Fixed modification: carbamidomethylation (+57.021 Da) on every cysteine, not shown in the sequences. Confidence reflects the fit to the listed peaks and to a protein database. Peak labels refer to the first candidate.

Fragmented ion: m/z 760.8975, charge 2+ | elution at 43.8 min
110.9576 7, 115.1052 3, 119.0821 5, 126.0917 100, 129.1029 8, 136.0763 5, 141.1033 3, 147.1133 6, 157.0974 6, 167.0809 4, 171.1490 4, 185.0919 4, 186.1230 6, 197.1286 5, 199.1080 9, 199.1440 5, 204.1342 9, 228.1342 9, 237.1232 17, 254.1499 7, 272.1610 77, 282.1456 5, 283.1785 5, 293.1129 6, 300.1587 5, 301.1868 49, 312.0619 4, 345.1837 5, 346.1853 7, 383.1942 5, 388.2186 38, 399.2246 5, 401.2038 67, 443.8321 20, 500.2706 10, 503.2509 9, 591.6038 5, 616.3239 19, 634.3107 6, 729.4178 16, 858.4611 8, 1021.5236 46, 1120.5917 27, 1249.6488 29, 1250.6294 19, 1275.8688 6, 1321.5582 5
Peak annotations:
mz,ion
147.1133,y1
204.1342,y2
301.1868,y3
388.2186,y4
503.2509,y5
616.3239,y6
729.4178,y7
858.4611,y8
1021.5236,y9
1120.5917,y10
1249.6488,y11
272.1610,b2
401.2038,b3
500.2706,b4
129.1029,y1-18
186.1230,y2-18
283.1785,y3-18
300.1587,y6-17(2+)
254.1499,b2-18
383.1942,b3-18
157.0974,internal SP-28
167.0809,internal SP-18
185.0919,internal SP
293.1129,internal YE
136.0763,immonium Y
Best hit: (ac)-TKEVYELLDSPGK
Posterior probability: 0.99
Formula: C68H109N15O24 | Calculated mass: 1519.7770 Da | Error: +2.3 ppm | Bonds covered: 11 of 12 | Protein: Bifunctional phosphoribosylaminoimidazole carboxylase/phosphoribosylaminoimidazole succinocarboxamide synthetase (PAICS, P22234) | Residues: 18-30 | Order not fixed by the main ion series: T1-K2

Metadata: Origin (species): Homo sapiens. Enzyme used for proteolysis: trypsin. Fragmentation used: HCD.